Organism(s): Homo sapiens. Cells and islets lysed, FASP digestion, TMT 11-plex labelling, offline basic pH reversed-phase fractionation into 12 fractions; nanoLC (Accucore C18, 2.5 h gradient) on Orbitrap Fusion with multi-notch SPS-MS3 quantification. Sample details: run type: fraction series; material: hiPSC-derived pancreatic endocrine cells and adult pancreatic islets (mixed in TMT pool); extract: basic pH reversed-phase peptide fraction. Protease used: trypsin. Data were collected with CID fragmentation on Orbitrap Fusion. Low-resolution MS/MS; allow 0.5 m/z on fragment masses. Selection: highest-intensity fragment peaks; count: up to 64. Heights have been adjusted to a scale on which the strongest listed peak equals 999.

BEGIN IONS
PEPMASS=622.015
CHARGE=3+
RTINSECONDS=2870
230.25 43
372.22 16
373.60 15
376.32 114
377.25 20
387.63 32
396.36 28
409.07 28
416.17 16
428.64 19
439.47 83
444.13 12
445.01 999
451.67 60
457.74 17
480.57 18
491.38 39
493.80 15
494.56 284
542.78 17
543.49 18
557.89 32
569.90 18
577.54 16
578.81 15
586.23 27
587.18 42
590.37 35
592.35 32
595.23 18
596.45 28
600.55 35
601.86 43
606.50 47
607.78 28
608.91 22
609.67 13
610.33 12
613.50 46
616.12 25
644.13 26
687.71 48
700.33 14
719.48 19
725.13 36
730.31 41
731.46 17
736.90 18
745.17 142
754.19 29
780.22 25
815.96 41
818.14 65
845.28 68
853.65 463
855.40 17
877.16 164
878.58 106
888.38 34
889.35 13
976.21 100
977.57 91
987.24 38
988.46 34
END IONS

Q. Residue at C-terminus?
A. Lysine (K).

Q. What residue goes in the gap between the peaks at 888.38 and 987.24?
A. Peak-to-peak difference 98.86; matches valine (V), residue mass 99.07.

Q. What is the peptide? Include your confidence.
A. [+229.1629]-WK[+229.1629]DVPC[+57.0215]EDK[+229.1629] [98%]

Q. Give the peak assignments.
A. y1 376.32 | y1 iso1 377.25 | y5^2 439.47 | b3^2 445.01 | b4^2 494.56 | b8^2 or a2 745.17 | y4 780.22 | y5 877.16 | b3 888.38 | b3 iso1 889.35 | y6 976.21 | b4 987.24